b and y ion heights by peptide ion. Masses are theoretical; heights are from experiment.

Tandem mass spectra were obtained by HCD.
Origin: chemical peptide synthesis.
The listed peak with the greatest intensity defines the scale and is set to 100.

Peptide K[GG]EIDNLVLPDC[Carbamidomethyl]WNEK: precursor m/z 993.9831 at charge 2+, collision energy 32
372.188 11 b2
390.198 8 y3
485.272 19 b3
576.278 7 y4
714.342 6 b5
736.308 25 y5
827.426 13 b6
851.335 6 y6
926.494 10 b7
948.388 100 y7
1039.578 8 b8
1061.472 50 y8
1160.541 16 y9
1273.625 8 y10
1615.778 6 y13

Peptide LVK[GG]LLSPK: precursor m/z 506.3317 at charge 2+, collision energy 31
147.113 9 y1
213.160 17 b2
244.166 30 y2
331.198 36 y3
400.255 12 y6^2
444.282 14 y4
449.790 21 y7^2
455.298 13 b3
557.366 31 y5
568.382 7 b4
681.466 5 b5
768.498 4 b6
799.504 100 y6
898.572 19 y7

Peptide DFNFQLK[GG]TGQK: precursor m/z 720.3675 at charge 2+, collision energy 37
147.113 24 y1
263.103 68 b2
275.171 6 y2
332.193 42 y3
377.146 48 b3
433.241 100 y4
524.214 19 b4
532.298 3 y8^2
652.273 2 b5
675.378 75 y5
765.357 3 b6
788.462 69 y6
916.521 31 y7
1063.589 31 y8
1177.632 14 y9

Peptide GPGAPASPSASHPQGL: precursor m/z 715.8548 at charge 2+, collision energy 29
155.081 5 b2
212.103 19 b3
283.140 56 b4
380.193 4 b5
414.235 20 y4
447.227 2 y9^2
451.230 8 b6
490.743 2 y10^2
509.241 2 b12^2
538.262 6 b7
551.294 3 y5
574.788 46 y12^2
610.307 4 y13^2
621.797 3 b14^2
638.326 3 y6
687.344 5 y15^2
893.448 33 y9
980.480 19 y10
1017.475 14 b12
1051.517 10 y11
1148.569 100 y12
1276.628 4 y14

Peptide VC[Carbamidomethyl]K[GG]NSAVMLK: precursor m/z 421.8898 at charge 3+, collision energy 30
147.113 73 y1
245.657 6 y4^2
251.626 3 b3^2
260.106 29 b2
260.197 80 y2
352.163 6 b5^2
387.682 3 b6^2
391.237 79 y3
490.306 100 y4
502.244 13 b3
502.781 7 y8^2
561.343 44 y5
582.797 12 y9^2
648.375 36 y6
703.319 3 b5
762.418 25 y7
774.356 9 b6

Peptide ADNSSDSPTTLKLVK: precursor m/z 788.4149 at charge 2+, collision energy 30
147.113 42 y1
187.071 15 b2
246.181 24 y2
301.114 22 b3
359.265 29 y3
388.146 26 b4
487.360 26 y4
493.816 6 y9^2
590.205 13 b6
594.845 13 y11^2
600.444 10 y5
638.361 25 y12^2
665.828 4 b13^2
677.237 6 b7
695.383 46 y13^2
701.492 10 y6
752.896 18 y14^2
802.540 5 y7
899.592 100 y8
986.624 72 y9
1089.469 5 b11
1101.651 61 y10
1188.683 66 y11
1275.715 30 y12
1330.649 15 b13
1429.717 20 b14

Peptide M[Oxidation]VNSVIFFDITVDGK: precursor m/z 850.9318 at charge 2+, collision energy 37
147.113 24 y1
204.134 48 y2
247.111 100 b2
319.161 67 y3
361.154 57 b3
418.230 45 y4
448.186 29 b4
519.277 72 y5
632.361 31 y6
747.388 27 y7
894.457 20 y8
1041.525 30 y9
1154.609 32 y10

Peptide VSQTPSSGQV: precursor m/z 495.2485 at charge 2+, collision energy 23
118.086 30 y1
187.108 7 b2
246.145 8 y2
303.166 7 y3
315.166 8 b3
390.198 5 y4
416.214 56 b4
477.230 10 y5
574.283 100 y6
600.299 5 b6
675.331 10 y7
687.331 6 b7
744.352 7 b8
872.411 35 b9

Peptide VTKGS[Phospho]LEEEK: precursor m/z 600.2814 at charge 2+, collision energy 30
147.113 42 y1
201.123 27 b2
276.155 34 y2
329.218 6 b3
405.198 14 y3
500.223 100 y8^2
534.241 9 y4
550.747 93 y9^2
647.325 15 y5
795.365 6 b7
814.323 6 y6
871.344 33 y7
924.407 9 b8
999.439 37 y8
1053.450 7 b9
1100.487 11 y9

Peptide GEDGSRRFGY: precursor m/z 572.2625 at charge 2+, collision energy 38
182.081 22 y1
187.071 31 b2
239.103 15 y2
302.098 7 b3
379.681 10 b7^2
386.171 2 y3
393.206 1 y6^2
421.717 100 y7^2
453.215 2 b8^2
479.230 22 y8^2
481.726 7 b9^2
542.272 9 y4
543.752 1 y9^2
602.253 3 b6
758.354 1 b7